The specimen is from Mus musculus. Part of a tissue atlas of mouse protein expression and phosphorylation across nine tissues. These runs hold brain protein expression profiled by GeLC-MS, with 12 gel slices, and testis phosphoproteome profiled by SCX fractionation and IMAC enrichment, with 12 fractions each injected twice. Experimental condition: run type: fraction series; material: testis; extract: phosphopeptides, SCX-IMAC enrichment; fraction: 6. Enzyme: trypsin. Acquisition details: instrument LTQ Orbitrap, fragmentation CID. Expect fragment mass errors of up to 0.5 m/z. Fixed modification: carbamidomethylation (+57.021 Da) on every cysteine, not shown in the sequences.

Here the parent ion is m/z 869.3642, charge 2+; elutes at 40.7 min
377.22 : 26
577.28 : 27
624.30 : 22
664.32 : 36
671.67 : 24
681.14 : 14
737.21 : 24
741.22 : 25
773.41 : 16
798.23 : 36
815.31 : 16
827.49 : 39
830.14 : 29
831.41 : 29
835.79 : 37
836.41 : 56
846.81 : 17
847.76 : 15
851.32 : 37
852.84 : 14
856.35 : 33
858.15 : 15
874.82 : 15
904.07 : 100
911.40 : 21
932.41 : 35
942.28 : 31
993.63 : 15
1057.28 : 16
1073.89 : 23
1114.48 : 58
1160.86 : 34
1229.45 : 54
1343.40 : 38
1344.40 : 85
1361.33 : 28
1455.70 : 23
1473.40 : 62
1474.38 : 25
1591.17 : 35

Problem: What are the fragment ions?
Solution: 377.22 (y3 +MVK) | 577.28 (y5 +SI) | 664.32 (y6 +S) | 827.49 (y7 +Y) | 942.28 (y8 +D) | 1057.28 (y9 +D) | 1114.48 (y10 +G) | 1229.45 (y11 +D) | 1344.40 (y12 +D) | 1473.40 (y13 +E) | 737.21 (y13++) | 624.30 (b5) | 681.14 (b6 +G) | 911.40 (b8 +DD) | 1361.33 (b12) | 1343.40 (b12-H2O)

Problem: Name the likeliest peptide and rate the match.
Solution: {"TYEDDGDDYSSIMVK": "99%"}

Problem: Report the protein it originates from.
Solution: Methionine synthase (Mtr, A6H5Y3), residues 1101 to 1115.

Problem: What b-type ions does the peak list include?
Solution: b5, b6, b8 and b12.

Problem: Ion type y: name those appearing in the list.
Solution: y3, y5, y6, y7, y8, y9, y10, y11, y12 and y13.